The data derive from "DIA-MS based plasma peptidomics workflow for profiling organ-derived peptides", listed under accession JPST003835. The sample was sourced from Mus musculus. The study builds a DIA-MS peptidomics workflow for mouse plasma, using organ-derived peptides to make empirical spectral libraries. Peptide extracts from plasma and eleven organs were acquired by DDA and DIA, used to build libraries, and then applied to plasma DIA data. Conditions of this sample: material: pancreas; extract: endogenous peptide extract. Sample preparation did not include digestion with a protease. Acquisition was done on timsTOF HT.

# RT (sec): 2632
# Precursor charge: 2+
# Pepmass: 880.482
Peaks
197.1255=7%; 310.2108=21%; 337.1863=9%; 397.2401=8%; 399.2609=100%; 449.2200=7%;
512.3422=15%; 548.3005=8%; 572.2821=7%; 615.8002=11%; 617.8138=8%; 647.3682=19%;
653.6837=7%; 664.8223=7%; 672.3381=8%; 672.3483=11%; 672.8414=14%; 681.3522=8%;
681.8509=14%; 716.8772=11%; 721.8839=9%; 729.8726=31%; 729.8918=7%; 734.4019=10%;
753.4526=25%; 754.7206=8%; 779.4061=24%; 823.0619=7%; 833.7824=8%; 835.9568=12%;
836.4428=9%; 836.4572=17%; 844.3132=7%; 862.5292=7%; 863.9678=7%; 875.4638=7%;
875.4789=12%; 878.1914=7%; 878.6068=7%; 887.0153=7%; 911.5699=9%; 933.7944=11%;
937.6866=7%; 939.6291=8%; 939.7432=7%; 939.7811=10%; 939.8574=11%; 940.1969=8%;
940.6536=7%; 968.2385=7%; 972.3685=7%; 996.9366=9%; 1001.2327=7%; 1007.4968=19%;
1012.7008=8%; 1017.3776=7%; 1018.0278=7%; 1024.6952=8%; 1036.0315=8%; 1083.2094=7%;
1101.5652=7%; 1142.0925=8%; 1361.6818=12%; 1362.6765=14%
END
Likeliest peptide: MRLFVSEGSPGSLPVLA (confidence 99%)
PTMs: none
Formula: C79H130N20O23S
Theoretical neutral mass: 1758.9338 Da
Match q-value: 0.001
Protein match: Methionine--tRNA ligase, cytoplasmic (Mars1, Q68FL6)
Organism: Mus musculus
Stretches of unproven order: M1-F4, E7-S9, P10-S12
What each peak is:
m/z 310.2108: internal-LPV
m/z 399.2609: y4
m/z 512.3422: y5
m/z 548.3005: b4
m/z 572.2821: b11-18^2
m/z 615.8002: b12-18^2
m/z 647.3682: b5
m/z 672.3381: b13-18^2
m/z 672.8414: b13-17^2
m/z 681.3522: b13^2
m/z 729.8726: b14^2
m/z 734.4019: b6
m/z 753.4526: y8
m/z 779.4061: b15^2
m/z 835.9568: b16^2
m/z 836.4572: b16^2 13C
m/z 1007.4968: b9
m/z 1361.6818: b13
m/z 1362.6765: b13 13C